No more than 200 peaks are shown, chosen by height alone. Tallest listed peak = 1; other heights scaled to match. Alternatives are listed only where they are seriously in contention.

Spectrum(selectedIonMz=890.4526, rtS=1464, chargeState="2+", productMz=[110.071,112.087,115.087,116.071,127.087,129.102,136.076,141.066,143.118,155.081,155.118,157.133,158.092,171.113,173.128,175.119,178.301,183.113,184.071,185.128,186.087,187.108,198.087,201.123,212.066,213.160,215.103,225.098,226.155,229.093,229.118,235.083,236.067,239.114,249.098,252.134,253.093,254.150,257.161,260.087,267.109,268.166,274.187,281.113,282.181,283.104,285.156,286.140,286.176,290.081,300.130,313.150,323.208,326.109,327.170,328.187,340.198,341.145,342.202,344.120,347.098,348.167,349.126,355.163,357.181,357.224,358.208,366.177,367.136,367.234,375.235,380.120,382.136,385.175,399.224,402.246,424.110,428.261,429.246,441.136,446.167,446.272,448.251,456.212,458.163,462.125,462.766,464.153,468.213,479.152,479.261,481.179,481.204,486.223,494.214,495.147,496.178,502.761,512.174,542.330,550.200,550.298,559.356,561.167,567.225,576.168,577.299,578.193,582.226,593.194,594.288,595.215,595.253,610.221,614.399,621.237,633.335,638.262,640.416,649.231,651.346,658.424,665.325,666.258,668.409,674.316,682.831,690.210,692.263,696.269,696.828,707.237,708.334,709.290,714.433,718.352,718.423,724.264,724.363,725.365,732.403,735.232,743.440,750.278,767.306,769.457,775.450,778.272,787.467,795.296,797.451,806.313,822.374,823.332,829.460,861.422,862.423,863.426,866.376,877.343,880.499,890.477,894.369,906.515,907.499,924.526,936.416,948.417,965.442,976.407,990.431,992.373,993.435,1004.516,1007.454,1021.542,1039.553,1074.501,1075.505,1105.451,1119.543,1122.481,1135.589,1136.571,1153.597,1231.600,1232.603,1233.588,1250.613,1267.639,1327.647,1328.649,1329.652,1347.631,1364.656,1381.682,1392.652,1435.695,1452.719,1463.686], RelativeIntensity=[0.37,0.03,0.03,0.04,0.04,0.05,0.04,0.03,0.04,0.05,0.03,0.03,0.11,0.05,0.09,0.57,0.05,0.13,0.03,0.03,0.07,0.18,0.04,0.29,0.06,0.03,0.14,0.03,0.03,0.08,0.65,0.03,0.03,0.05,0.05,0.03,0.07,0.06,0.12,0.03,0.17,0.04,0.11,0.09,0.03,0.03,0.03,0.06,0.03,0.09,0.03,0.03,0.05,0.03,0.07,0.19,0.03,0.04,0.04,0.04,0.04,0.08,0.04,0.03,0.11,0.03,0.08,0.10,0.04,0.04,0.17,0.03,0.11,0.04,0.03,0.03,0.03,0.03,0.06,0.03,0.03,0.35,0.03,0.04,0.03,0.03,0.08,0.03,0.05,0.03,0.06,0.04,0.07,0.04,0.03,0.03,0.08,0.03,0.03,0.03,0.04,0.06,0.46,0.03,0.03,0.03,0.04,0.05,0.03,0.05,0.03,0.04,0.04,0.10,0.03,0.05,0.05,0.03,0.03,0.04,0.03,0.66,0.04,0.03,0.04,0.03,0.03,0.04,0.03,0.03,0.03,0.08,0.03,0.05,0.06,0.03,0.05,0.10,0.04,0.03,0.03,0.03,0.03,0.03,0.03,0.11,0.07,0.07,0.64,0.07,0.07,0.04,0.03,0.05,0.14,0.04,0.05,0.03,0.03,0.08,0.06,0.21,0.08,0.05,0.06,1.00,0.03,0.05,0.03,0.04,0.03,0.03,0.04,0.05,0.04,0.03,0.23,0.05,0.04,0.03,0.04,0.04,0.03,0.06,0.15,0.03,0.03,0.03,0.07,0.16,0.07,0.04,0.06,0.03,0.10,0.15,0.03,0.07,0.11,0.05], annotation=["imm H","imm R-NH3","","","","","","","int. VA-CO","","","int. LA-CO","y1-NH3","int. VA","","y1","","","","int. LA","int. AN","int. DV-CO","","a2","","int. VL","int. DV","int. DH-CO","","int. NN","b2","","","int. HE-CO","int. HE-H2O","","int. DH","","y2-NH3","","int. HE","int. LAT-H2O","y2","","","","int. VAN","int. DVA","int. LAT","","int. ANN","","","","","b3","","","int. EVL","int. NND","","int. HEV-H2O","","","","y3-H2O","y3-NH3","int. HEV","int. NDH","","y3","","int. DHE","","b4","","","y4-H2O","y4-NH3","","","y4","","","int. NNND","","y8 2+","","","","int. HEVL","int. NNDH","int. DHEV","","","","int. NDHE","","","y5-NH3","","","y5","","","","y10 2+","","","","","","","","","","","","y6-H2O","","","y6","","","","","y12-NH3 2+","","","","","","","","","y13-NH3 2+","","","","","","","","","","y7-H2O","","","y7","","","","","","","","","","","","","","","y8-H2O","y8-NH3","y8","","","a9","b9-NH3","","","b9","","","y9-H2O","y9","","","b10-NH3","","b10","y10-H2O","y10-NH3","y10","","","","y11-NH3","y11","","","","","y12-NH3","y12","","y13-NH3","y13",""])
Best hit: IDVANNNDHEVLATVR
Estimated probability: 0.99
Lower-ranked matches: none in contention
Elemental formula: C74H122N24O27
Matched intensity: 63%
Cleavages seen: 14 of 15
Source protein: Hemocyanin subunit 2 (A0A0U1ZZD3)
Species: Scylla paramamosain

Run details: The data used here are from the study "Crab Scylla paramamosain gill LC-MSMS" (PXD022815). Sample source (organism): Scylla paramamosain. Cleavage enzyme: trypsin. MS2 spectra: HCD, acquired on Orbitrap Fusion Lumos.